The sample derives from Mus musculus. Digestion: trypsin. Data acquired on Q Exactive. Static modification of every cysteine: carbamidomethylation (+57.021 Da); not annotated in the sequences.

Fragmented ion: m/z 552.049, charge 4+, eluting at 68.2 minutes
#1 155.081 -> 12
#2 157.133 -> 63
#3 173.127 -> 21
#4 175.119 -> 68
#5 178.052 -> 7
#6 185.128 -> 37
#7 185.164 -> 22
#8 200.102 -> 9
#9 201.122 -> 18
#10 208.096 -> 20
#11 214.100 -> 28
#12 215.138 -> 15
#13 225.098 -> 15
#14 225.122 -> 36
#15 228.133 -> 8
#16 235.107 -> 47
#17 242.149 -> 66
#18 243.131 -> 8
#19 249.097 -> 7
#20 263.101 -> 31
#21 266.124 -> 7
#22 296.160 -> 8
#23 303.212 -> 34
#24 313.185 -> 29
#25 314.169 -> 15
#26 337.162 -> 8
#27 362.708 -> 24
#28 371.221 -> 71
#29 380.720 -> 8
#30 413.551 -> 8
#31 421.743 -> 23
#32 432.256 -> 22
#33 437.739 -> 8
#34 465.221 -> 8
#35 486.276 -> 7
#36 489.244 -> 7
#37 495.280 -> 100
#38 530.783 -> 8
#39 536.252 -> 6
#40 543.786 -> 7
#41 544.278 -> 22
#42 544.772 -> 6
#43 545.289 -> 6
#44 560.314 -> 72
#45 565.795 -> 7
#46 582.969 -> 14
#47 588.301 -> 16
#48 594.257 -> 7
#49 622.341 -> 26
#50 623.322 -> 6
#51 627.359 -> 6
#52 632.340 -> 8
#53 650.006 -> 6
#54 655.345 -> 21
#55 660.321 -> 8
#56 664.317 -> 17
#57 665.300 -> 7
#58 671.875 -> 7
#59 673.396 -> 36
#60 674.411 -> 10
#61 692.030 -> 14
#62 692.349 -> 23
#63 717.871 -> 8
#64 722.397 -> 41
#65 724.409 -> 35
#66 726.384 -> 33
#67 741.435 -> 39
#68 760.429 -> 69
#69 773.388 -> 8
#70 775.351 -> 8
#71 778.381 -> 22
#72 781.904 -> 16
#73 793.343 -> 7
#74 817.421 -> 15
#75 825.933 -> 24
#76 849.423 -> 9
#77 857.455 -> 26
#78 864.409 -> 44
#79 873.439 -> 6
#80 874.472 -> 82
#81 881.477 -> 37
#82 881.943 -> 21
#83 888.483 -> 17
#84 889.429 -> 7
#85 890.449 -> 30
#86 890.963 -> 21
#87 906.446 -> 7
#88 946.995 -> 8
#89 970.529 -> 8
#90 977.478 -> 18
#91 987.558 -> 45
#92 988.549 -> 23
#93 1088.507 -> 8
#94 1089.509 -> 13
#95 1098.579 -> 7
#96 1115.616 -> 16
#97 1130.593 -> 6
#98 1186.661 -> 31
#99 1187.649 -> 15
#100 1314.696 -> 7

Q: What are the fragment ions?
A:
175.119  y1 +R
303.212  y2 +K
432.256  y3 +E
560.314  y4 +Q
673.396  y5 +L
760.429  y6 +S
380.720  y6^2
874.472  y7 +N
437.739  y7^2
987.558  y8 +L
1115.616  y9 +Q
1186.661  y10 +A
1314.696  y11 +Q
726.384  y12^2 +H
825.933  y14^2 +AQ
890.449  y15^2 +E
946.995  y16^2 +L
655.345  y17^3 +A
242.149  b2 +LQ
313.185  b3 +A
970.529  y8-17
1098.579  y9-17
717.871  y12-17^2
781.904  y13-17^2
817.421  y14-17^2
881.943  y15-17^2
225.122  b2-17
296.160  b3-17
314.169  internal ALE
337.162  internal AQH
465.221  internal AQHQ

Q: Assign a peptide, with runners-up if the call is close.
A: LQALEAQHQAQLNSLQEKR [99%]